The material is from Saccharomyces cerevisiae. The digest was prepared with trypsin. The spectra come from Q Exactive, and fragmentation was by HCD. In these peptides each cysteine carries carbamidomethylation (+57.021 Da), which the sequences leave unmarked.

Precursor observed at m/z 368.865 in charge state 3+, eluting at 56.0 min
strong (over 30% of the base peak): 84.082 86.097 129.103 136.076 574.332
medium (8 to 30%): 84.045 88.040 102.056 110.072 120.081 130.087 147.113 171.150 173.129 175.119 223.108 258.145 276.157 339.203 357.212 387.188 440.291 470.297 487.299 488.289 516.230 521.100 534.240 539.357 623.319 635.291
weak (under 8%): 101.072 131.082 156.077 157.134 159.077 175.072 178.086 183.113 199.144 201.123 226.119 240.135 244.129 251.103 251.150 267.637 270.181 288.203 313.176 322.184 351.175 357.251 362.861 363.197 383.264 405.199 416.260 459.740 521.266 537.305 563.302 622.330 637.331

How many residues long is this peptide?
It contains 9 residues.

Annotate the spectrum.
immonium E-H2O 84.045; immonium K-NH3 84.082; immonium L/I 86.097; a1 88.040; immonium E 102.056; y1-H2O 129.103; y1-NH3 130.087; y1 147.113; b2-H2O 226.119; b2 244.129; y2-H2O 258.145; y2 276.157; b3-H2O 339.203; b3 357.212; precursor-H2O+++ 362.861; precursor-H2O+++ iso1 363.197; y3-H2O 387.188; y3 405.199; b4 470.297; y4-H2O 516.230; y4 534.240; y5 635.291

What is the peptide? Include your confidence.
{"DKLLTEEEK": "confident, 99%"}

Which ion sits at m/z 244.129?
m/z 244.129, ion b2, the first 2 residues (DK), charge 1+.

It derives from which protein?
Nucleolar complex protein 14 (NOP14, Q99207), residues 121 to 129.